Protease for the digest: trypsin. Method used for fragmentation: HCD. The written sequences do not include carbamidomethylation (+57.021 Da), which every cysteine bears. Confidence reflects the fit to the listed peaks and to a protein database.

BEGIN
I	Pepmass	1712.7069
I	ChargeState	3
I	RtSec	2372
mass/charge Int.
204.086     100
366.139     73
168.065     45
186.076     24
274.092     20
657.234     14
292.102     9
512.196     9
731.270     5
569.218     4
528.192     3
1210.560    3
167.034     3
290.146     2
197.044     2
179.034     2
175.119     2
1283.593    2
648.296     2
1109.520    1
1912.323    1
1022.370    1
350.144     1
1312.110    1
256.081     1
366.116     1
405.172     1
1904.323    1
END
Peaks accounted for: nothing assigned
Possible peptides: unknown
Precursor neutral mass: 5135.099 Da